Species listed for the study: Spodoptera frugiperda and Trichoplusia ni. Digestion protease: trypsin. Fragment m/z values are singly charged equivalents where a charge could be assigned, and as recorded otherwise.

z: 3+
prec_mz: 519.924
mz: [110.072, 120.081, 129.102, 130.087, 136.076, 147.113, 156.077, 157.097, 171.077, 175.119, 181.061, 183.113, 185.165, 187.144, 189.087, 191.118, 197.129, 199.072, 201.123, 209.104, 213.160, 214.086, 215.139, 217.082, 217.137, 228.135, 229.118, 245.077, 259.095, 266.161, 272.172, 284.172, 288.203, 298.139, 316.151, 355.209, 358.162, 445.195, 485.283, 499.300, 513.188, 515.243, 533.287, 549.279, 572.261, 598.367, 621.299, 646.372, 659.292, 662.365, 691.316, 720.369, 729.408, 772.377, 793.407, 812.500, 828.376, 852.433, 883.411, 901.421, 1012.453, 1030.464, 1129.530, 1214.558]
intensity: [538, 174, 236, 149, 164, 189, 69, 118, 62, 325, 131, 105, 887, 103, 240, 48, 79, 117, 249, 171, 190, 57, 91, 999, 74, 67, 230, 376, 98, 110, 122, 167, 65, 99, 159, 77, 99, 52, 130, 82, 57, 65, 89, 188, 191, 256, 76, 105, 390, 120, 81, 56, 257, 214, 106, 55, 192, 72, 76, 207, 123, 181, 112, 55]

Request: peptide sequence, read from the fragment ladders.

The precursor has m/z 519.924 and charge 3+, which gives a neutral mass of 1556.750 Da.

Start at 19.018 (water plus a proton) and follow the y series from the C-terminus:
y1 147.113: +128.095 = K
y2 284.172: +137.059 = H
y3 355.209: +71.037 = A
y4 515.243: +160.034 = C(+57.02)
y5 572.261: +57.018 = G
y6 659.292: +87.031 = S
y7 772.377: +113.085 = L/I
y8 901.421: +129.044 = E
y9 1030.464: +129.043 = E
y10 1129.530: +99.066 = V
Last y ion to whole peptide (MH+): 428.23 = a gap of unknown composition

Combined: [428.23 Da]VEELSGC[Carbamidomethyl]AHK. These steps give only the mass of each gap. L = Leu or Ile.

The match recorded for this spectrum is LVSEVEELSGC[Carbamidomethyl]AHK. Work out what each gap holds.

Gap 428.23 -> LVSE (428.227)
Its calculated mass is 1556.750 Da, and the precursor gives 1556.750.

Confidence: almost certain, 99%
Assigned peaks: Imm-H = 110.07 | y1-H2O = 129.10 | y1-NH3 = 130.09 | y1 = 147.11 | a2 = 185.17 | b2 = 213.16 | y2-H2O = 266.16 | y2 = 284.17 | internal VSE-H2O = 298.14 | internal VSE = 316.15 | y3 = 355.21 | internal EVE = 358.16 | internal SEVE = 445.20 | y4 = 515.24 | y5 = 572.26 | y6 = 659.29 | y7 = 772.38 | y8-H2O = 883.41 | y8 = 901.42 | y9-H2O = 1012.45 | y9 = 1030.46 | y10 = 1129.53